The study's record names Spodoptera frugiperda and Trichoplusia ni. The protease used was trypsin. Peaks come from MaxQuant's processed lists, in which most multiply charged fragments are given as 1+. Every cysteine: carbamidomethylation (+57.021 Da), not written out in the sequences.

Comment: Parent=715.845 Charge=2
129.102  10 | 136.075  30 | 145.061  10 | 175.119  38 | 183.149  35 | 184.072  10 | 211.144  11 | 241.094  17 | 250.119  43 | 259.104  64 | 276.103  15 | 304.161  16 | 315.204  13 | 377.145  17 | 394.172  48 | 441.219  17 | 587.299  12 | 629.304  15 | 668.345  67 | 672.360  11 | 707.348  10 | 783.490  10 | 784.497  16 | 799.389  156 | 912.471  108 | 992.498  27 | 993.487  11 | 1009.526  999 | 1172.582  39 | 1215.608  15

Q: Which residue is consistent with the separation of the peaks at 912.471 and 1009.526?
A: The residue mass of proline (P) is 97.053, which matches the gap of 97.055.

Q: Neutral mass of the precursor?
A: With 1.00728 as the proton mass, (m/z − 1.00728) × 2 = 1429.675 Da.

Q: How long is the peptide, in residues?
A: 12 residues.

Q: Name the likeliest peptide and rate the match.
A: {"GSNYPIMNLHER": "99%"}

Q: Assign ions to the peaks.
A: 175.119 [y1 +R] | 304.161 [y2 +E] | 441.219 [y3 +H] | 668.345 [y5 +NL] | 799.389 [y6 +M] | 912.471 [y7 +I] | 1009.526 [y8 +P] | 1172.582 [y9 +Y] | 145.061 [b2 +GS] | 259.104 [b3 +N] | 992.498 [y8-NH3] | 241.094 [b3-H2O] | 183.149 [int(PI-CO)] | 211.144 [int(PI)] | 136.075 [imm. Y]

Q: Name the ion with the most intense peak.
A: m/z: 1009.526 | Ion: y8 | Description: the last 8 residues (PIMNLHER), charge 1+